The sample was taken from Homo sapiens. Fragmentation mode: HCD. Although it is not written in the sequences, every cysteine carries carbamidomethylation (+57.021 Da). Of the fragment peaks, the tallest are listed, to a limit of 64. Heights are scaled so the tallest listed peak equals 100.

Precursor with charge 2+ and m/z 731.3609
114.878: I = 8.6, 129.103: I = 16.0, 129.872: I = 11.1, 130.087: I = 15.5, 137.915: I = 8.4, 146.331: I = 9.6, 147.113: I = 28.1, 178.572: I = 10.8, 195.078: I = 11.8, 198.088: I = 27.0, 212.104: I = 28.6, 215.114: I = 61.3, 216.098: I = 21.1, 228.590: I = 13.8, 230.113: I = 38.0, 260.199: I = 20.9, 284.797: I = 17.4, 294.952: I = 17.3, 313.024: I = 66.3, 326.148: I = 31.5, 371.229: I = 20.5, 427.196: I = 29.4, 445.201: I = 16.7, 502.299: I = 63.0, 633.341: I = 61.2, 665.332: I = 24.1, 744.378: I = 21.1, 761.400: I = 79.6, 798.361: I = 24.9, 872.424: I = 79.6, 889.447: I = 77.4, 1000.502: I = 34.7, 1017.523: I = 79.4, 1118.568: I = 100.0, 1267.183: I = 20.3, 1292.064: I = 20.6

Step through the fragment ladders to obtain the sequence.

The precursor's neutral mass is 1460.707 Da, given m/z 731.3609 and charge 2+.

Take water plus a proton (19.018) as the start and read the y series from the C-terminus:
y1 147.113: +128.095 = K
y2 260.199: +113.086 = L/I
y4 502.299: +242.100 = a gap, perhaps N + Q
y5 633.341: +131.042 = M
y6 761.400: +128.059 = Q
y7 889.447: +128.047 = Q
y8 1017.523: +128.076 = Q
y9 1118.568: +101.045 = T
End of the y ladder to MH+: 343.15 = a stretch that the mass alone does not identify

With a proton (1.007) as the starting point, the b ladder from the N-terminus reads:
b? 216.098: +215.091 = a gap, perhaps N + T, or Q + S
b? 445.201: +229.103 = a gap, perhaps Q + T

b 216.098 plus y 1118.568 differs from the neutral mass plus two protons by 128.06 = Q

Reading, N- to C-terminus: [215.091]QTQQQM[242.100]LK (unresolved stretches are given as masses). Any L could be I.

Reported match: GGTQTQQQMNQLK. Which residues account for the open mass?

- GGT: calculated 215.091, observed 215.091
- NQ: calculated 242.102, observed 242.100
Whole peptide: calculated 1460.704 Da, measured 1460.707.

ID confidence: very high
Assignments: y9+ (1118.568), y6+ (761.400), y7-NH3+ (872.424), y8+ (1017.523), y7+ (889.447), y4+ (502.299), y5+ (633.341), TQ internal (230.113), y8-NH3+ (1000.502), b4-H2O+ (326.148), b5-H2O+ (427.196), TQ-H2O internal (212.104), y1+ (147.113), b3-H2O+ (198.088), y11-H2O++ (665.332), y6-NH3+ (744.378), b3+ (216.098), y2+ (260.199), y3-NH3+ (371.229), b5+ (445.201), y1-H2O+ (129.103), y1-NH3+ (130.087)